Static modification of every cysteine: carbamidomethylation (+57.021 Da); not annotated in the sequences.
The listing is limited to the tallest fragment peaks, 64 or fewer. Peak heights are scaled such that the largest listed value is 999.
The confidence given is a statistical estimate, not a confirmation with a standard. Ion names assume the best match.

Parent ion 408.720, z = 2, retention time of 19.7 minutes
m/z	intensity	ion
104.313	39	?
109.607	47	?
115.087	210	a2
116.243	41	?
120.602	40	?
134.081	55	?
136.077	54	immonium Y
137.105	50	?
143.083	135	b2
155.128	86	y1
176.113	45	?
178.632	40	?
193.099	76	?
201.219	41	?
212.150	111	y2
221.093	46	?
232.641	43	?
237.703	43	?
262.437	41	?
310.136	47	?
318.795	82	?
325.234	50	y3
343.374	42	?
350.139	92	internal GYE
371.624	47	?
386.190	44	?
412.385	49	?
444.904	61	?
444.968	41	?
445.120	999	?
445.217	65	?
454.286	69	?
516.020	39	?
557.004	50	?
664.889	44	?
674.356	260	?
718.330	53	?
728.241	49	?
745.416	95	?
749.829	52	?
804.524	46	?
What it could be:
- AAGYELGK[Label:13C(6)15N(2)] [uncertain, 60%]
- other [uncertain, 40%]

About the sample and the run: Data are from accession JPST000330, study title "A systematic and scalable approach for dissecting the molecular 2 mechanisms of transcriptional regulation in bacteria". Taxonomy: Escherichia coli. Digestion of the proteins employed trypsin. Acquisition: HCD on LTQ Orbitrap Elite.